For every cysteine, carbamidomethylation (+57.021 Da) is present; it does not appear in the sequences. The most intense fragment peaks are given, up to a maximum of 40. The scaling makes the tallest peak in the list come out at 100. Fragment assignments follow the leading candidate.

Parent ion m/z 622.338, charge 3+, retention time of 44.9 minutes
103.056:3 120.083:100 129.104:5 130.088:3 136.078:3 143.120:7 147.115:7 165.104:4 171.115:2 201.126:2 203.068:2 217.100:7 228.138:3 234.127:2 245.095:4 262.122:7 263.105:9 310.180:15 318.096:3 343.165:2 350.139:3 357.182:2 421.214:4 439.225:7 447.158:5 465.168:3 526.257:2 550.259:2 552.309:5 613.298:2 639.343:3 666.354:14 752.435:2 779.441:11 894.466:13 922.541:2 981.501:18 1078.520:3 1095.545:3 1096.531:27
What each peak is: 147.115 y1; 439.225 y3; 526.257 y4; 639.343 y5; 752.435 y6; 922.541 y8; 171.115 b2; 129.104 y1-18; 130.088 y1-17; 421.214 y3-18; 143.120 a2; 136.078 Imm-Y
Peptide: GISDKNEQAGLILSYEK
Posterior probability: 90%
Could also be: none close
Elemental formula: C81H133N21O29 | Matched intensity: 15% | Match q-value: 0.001 | Species: Carnobacterium maltaromaticum
Probable co-eluting peptide: FNSDINLEYK, 2+, precursor 621.81. Ions: 262.122 b2; 310.180 y2; 552.309 y4; 666.354 y5; 779.441 y6; 894.466 y7; 981.501 y8; 1095.545 y9

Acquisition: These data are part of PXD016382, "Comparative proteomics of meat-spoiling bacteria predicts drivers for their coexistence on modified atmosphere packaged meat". Proteins were proteolysed with trypsin. These are HCD spectra acquired on Q Exactive HF-X.